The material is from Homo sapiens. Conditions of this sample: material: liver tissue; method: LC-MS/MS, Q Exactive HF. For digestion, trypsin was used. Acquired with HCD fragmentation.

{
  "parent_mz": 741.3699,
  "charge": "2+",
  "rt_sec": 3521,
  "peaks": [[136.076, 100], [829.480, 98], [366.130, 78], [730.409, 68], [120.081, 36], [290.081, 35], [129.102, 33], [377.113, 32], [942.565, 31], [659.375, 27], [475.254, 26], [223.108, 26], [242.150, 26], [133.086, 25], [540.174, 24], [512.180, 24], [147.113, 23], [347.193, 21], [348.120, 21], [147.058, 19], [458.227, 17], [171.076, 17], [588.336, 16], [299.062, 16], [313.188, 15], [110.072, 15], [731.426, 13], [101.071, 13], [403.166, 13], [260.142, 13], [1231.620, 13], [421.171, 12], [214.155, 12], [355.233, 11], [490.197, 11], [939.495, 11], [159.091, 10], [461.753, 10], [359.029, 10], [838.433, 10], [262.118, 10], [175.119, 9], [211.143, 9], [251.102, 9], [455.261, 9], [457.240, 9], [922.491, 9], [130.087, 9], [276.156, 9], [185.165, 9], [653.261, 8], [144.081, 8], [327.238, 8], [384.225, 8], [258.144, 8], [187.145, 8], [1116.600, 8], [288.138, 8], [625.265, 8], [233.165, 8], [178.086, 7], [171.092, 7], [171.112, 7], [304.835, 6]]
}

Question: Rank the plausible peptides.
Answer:
* (carb)-YSDMIVAAIQAEK 99%

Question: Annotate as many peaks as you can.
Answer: 101.071 (imm. Q), 129.102 (y1-H2O), 130.087 (y1-NH3), 136.076 (imm. Y), 147.113 (y1), 171.112 (int. VA), 214.155 (int. IQ-CO), 242.150 (int. IQ), 258.144 (y2-H2O), 276.156 (y2), 313.188 (int. AIQ), 347.193 (y3), 355.233 (int. IVAA), 384.225 (int. AAIQ), 457.240 (y4-H2O), 458.227 (y4-NH3), 475.254 (y4), 512.180 (a4), 540.174 (b4), 588.336 (y5), 625.265 (a5), 653.261 (b5), 659.375 (y6), 730.409 (y7), 829.480 (y8), 942.565 (y9)

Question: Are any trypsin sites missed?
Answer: There are none.